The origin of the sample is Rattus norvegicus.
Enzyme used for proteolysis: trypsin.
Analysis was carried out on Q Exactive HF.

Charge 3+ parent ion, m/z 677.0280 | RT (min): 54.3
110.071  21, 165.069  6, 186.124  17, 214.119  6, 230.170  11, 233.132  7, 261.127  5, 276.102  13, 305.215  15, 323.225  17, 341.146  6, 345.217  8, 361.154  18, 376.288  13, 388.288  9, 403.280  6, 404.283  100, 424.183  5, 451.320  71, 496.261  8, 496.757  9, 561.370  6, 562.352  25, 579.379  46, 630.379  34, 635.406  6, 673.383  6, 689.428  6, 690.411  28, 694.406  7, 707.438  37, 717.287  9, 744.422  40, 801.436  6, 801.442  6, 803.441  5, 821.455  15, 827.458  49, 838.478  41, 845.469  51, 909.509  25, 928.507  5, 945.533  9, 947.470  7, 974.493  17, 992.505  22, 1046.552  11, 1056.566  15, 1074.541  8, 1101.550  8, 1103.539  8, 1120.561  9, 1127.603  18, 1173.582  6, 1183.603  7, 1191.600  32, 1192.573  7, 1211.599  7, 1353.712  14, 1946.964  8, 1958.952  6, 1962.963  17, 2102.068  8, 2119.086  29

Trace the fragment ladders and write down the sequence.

Precursor record: m/z 677.0280 | charge 3+ | neutral mass 2028.062 Da.

Series: y; read from: C-terminus; start: water plus a proton (19.018):
y1 451.320: +432.302 = K(+304.21)
y2 579.379: +128.059 = Q
y3 707.438: +128.059 = Q
y4 838.478: +131.040 = M
y5 909.509: +71.031 = A
How far from the last y ion to MH+? 1119.56 = a stretch of undetermined residues

Reading from the N-terminal end, the b series starts at a proton (1.007):
b1 404.283: +403.276 = V with the terminal +304.21
b3 630.379: +226.096 = a gap, perhaps E + P
b4 744.422: +114.043 = N
b5 845.469: +101.047 = T
b6 992.505: +147.036 = M(+15.99)
b7 1120.561: +128.056 = Q
b8 1191.600: +71.039 = A

Sequence with mass gaps: (+304.21)-V[226.096 Da]NTM(+15.99)QAMQQK(+304.21).

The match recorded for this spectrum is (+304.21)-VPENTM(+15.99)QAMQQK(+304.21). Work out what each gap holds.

226.096 Da is PE, whose residues add up to 226.095.
Calculated mass 2028.063 Da; observed 2028.062 Da.

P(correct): 99%
Assigned peaks: 404.283: b1, 451.320: y1, 845.469: b5, 827.458: b5-H2O, 579.379: y2, 838.478: y4, 744.422: b4, 707.438: y3, 630.379: b3, 1191.600: b8, 690.411: y3-NH3, 909.509: y5, 562.352: y2-NH3, 992.505: b6, 1127.603: b8-CH4SO, 974.493: b6-H2O, 305.215: tag ion, 1056.566: b7-CH4SO, 821.455: y4-NH3, 376.288: a1, 276.102: internal-M(+15.99)Q, 1120.561: b7, 717.287: internal-PENTM(+15.99)Q, 1103.539: b7-NH3, 689.428: y3-H2O, 341.146: internal-PEN, 1173.582: b8-H2O, 561.370: y2-H2O, 928.507: b6-CH4SO